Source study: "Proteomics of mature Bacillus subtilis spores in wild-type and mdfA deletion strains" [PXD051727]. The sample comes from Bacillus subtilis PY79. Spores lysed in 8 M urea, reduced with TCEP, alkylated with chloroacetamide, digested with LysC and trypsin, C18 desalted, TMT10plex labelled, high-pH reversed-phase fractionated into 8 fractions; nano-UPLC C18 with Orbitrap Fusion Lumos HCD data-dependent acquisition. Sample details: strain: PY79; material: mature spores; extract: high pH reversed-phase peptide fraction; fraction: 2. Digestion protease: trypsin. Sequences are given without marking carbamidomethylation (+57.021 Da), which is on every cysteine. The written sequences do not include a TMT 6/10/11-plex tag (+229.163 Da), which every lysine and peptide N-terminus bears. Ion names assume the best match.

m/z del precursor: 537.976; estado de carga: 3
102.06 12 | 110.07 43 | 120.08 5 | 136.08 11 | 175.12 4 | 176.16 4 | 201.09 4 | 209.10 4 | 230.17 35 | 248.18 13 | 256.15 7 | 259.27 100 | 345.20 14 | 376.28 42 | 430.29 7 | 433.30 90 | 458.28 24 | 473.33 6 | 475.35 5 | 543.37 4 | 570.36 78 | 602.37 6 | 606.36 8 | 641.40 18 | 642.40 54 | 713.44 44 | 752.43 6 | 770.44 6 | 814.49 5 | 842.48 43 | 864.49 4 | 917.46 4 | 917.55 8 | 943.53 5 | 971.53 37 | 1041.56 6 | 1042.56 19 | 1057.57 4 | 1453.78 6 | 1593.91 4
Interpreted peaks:
- 433.30: y2
- 570.36: y3
- 642.40: b4
- 713.44: b5
- 842.48: b6
- 110.07: H immonium
- 376.28: y1
- 971.53: b7
- 230.17: whole tag
- 458.28: b2
- 1042.56: b8
- 641.40: y4
- 345.20: b1
- 102.06: E immonium
- 430.29: a2
- 752.43: y5-H2O
- 1041.56: y8
- 770.44: y5
- 814.49: a6
- 943.53: a7
- 209.10: int AH
- 543.37: a3
- 201.09: int AE
Leading candidate: DIIAAEEAHGK [high]
Modifications: only the fixed ones
Elemental formula: C65[13C]8H120N16[15N]2O22
Theoretical neutral mass: 1610.9034 Da
Intensity explained: 75%
Cleavages seen: 10 of 10
From protein: Uncharacterized protein YoyE (yoyE, C0H432)
Residues: 22-32
Observed mass: 1610.906 Da
Stretches of unproven order: none